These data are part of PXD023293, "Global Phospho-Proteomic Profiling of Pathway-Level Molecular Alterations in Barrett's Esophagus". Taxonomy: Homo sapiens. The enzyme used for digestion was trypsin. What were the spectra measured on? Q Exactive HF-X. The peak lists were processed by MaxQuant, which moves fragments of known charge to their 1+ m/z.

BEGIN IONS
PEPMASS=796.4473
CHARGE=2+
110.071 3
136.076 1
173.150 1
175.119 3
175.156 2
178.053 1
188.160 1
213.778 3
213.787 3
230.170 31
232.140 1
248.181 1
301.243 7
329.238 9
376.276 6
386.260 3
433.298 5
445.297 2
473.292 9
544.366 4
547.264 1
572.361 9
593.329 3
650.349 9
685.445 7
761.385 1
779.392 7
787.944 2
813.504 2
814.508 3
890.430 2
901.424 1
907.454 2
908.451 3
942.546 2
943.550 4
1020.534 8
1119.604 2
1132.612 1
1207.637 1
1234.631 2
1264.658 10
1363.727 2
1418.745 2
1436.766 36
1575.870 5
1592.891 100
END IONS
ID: [TMT6plex]-VGSVLQEGC[Carbamidomethyl]GK[TMT6plex], firm, 99%
Modifications: a TMT 6/10/11-plex tag on the N-terminus, carbamidomethylation on C9 and a TMT 6/10/11-plex tag on K11
Chemical formula: C62[13C]8H120N16[15N]2O21S
Calculated monoisotopic mass: 1590.8805 Da
Precursor error: -0.3 ppm
Intensity explained: 40%
Bonds covered: 10 of 10
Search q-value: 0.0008
Protein match: Succinate dehydrogenase [ubiquinone] flavoprotein subunit, mitochondrial (SDHA, P31040)
Species: Homo sapiens
Precursor neutral mass: 1590.880 Da
Stretches of unproven order: none
Assigned peaks:
- 230.17: whole tag
- 301.24: a1
- 329.24: b1
- 376.28: y1
- 386.26: b2
- 433.30: y2
- 445.30: a3
- 473.29: b3
- 544.37: a4
- 572.36: b4
- 593.33: y3
- 650.35: y4
- 685.45: b5
- 761.39: y5-H2O
- 779.39: y5
- 813.50: b6
- 890.43: y6-NH3
- 907.45: y6
- 942.55: b7
- 1020.53: y7
- 1119.60: y8